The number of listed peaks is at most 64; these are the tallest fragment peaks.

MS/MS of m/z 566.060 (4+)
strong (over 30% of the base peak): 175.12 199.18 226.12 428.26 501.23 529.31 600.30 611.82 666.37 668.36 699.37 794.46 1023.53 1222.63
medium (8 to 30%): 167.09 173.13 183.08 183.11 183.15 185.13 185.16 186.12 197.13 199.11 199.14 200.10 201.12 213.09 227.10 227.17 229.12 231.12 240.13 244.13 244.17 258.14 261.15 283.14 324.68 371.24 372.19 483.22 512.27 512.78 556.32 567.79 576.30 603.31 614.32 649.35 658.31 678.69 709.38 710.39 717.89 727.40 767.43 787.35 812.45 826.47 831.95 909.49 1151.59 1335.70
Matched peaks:
m/z 175.12: y1+
m/z 185.13: internal IA
m/z 186.12: y3++
m/z 197.13: internal PV
m/z 199.14: internal VV
m/z 199.18: a2+
m/z 200.10: internal AQ
m/z 201.12: internal EV-CO
m/z 227.17: b2+
m/z 229.12: internal EV
m/z 240.13: internal KE-H2O
m/z 244.13: internal DK
m/z 258.14: internal KE
m/z 324.68: y6-H2O++
m/z 371.24: y3+
m/z 372.19: internal AGDK
m/z 428.26: y4+
m/z 512.27: y9++
m/z 529.31: y5+
m/z 567.79: y10-NH3++
m/z 576.30: y10++
m/z 603.31: y11-NH3++
m/z 611.82: y11++
m/z 649.35: y6-NH3+
m/z 666.37: y6+
m/z 668.36: y12++
m/z 678.69: y19+++
m/z 709.38: b7-H2O+
m/z 710.39: b7-H2O+ M+1
m/z 717.89: y13++
m/z 727.40: b7+
m/z 767.43: y14++
m/z 794.46: y7+
m/z 826.47: b8+
m/z 831.95: y15++
m/z 909.49: y8+
m/z 1023.53: y9+
m/z 1151.59: y10+
m/z 1222.63: y11+
m/z 1335.70: y12+
Hits: {"IIAGDKEVVIAQNDKHTGPVR selected as M+1": 0.90}
Modified residues: none
Calculated mass: 2259.2335 Da
Explained intensity: 71%
Bond coverage: 15 of 20

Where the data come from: Source organism: Homo sapiens. Cryosections lysed in urea/ammonium bicarbonate, reduced, alkylated, trypsin digested; SCX microspin fractionation with KCl step elution (0–500 mM), C18 desalting; nano-LC C18 50 cm 3 h gradient, Q Exactive top10 DDA HCD. Sample conditions: material: lymph node metastasis tissue; clinical group: metastatic melanoma; extract: tryptic peptides, SCX fractionated; method: nano-LC C18, Q Exactive top10 DDA; fraction: SCX fraction 500 mM KCl. Enzymatic digestion was performed using trypsin. Fragmented using HCD.